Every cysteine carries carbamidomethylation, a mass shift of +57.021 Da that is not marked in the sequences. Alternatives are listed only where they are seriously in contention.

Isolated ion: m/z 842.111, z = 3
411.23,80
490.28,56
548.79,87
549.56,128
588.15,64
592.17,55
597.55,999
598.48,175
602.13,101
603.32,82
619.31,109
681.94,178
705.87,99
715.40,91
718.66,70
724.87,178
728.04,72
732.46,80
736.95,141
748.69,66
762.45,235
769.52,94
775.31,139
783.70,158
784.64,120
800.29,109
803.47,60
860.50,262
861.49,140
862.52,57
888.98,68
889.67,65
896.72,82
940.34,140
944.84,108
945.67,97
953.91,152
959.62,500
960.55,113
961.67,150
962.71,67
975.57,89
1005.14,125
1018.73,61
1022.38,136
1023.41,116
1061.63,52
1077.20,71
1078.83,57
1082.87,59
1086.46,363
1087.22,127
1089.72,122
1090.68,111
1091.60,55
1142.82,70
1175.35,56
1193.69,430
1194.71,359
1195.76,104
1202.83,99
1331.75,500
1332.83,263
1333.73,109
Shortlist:
1) [Formyl]-VILGAHQEVNLEPHVQEIEVSR, 85%
PTMs: formylation on the N-terminus
Elemental formula: C110H178N32O36
Calculated mass: 2523.3082 Da
Explained intensity: 64%
Order not shown by the fragments: V1-I2, E8-V9, P13-H14, V20-R22
Assignments:
411.23,80 <b4>
490.28,56 <y4>
548.79,87 <?>
549.56,128 <?>
588.15,64 <?>
592.17,55 <?>
597.55,999 <y10²⁺>
598.48,175 <?>
602.13,101 <b11²⁺>
603.32,82 <?>
619.31,109 <b6>
681.94,178 <y17³⁺>
705.87,99 <?>
715.40,91 <?>
718.66,70 <?>
724.87,178 <?>
728.04,72 <?>
732.46,80 <y6>
736.95,141 <?>
748.69,66 <?>
762.45,235 <y20³⁺>
769.52,94 <?>
775.31,139 <?>
783.70,158 <b14²⁺>
784.64,120 <?>
800.29,109 <?>
803.47,60 <?>
860.50,262 <y7>
861.49,140 <y7+i>
862.52,57 <?>
888.98,68 <?>
889.67,65 <y15²⁺>
896.72,82 <?>
940.34,140 <?>
944.84,108 <?>
945.67,97 <?>
953.91,152 <y16²⁺>
959.62,500 <y8>
960.55,113 <y8+i>
961.67,150 <b17²⁺>
962.71,67 <?>
975.57,89 <b9>
1005.14,125 <?>
1018.73,61 <?>
1022.38,136 <y17²⁺>
1023.41,116 <?>
1061.63,52 <a10>
1077.20,71 <y19-H2O²⁺>
1078.83,57 <?>
1082.87,59 <b19²⁺>
1086.46,363 <y19²⁺>
1087.22,127 <?>
1089.72,122 <b10>
1090.68,111 <?>
1091.60,55 <?>
1142.82,70 <y20²⁺>
1175.35,56 <?>
1193.69,430 <y10>
1194.71,359 <y10+i>
1195.76,104 <?>
1202.83,99 <b11>
1331.75,500 <b12>
1332.83,263 <b12+i>
1333.73,109 <?>

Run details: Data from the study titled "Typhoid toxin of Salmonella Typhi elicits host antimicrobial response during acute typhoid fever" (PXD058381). Sample species: Homo sapiens. Recorded for this sample: material: blood plasma, immunodepleted of 14 abundant proteins. Digestion enzyme: trypsin. How were the spectra acquired? On LTQ Orbitrap Elite, using CID. Fragments were measured at unit resolution, so match them within 0.5 m/z.